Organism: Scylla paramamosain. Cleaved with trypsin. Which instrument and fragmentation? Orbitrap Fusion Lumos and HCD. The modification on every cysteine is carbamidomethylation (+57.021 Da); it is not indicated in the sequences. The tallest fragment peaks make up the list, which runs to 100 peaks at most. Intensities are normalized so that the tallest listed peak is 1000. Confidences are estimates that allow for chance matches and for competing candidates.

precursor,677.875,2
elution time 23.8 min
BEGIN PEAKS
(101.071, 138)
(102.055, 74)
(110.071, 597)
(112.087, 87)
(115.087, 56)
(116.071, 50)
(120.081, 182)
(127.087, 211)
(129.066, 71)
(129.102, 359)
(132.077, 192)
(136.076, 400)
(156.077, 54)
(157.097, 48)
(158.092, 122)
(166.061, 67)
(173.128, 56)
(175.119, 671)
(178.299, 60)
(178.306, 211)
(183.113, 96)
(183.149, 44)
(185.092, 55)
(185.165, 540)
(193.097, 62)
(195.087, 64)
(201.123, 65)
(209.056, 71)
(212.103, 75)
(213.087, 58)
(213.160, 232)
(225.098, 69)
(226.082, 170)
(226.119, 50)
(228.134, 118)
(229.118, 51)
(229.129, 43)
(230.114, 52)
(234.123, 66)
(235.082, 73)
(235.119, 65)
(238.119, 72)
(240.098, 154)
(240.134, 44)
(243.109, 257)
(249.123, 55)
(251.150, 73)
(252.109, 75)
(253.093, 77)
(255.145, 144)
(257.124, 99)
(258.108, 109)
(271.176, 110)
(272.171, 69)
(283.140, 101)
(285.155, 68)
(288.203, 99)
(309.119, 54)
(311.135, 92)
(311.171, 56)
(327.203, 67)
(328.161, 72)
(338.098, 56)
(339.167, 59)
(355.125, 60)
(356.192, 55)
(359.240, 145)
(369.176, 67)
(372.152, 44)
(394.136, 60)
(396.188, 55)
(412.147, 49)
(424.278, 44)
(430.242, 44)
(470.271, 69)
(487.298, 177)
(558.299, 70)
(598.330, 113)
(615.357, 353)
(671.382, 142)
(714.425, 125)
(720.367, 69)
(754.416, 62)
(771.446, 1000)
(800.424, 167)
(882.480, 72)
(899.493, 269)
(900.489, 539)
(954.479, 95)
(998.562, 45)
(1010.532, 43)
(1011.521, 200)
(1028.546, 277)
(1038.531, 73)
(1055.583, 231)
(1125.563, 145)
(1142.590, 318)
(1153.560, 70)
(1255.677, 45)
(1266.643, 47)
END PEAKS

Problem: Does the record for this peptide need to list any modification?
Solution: No modification to report.

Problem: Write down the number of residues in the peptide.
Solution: 12 residues in total.

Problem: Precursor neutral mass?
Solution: Take the m/z, subtract 1.00728, multiply what remains by 2, and you get 1353.735 Da.

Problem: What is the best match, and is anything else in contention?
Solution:
1. VLNQEGVQQALR, 99%

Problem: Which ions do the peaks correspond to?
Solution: 771.446: y7, 175.119: y1, 185.165: a2, 900.489: y8, 129.102: int GV-CO, 615.357: y5, 1142.590: y10, 1028.546: y9, 243.109: int NQ, 213.160: b2, 1011.521: y9-NH3, 487.298: y4, 240.098: int QE-H2O, 359.240: y3, 1125.563: y10-NH3, 101.071: immonium Q, 714.425: y6, 158.092: y1-NH3, 228.134: int LN, 598.330: y5-NH3, 271.176: y2-NH3, 258.108: int QE, 257.124: int QQ, 288.203: y2, 112.087: immonium R-NH3, 102.055: immonium E, 328.161: int QQA, 882.480: y8-H2O, 470.271: y4-NH3, 285.155: int GVQ, 327.203: b3, 754.416: y7-NH3, 356.192: int LNQ, 230.114: int QE-CO, 157.097: int GV, 1255.677: y11, 372.152: int NQE, 1010.532: y9-H2O, 229.129: int QQ-CO

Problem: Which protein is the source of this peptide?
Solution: RING-type domain-containing protein (O3P69_015364, A0AAW0T469), residues 146 to 157; number of other genes with the same peptide: 1.

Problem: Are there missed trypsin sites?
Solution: Zero missed sites.

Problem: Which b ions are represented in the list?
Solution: b2 and b3.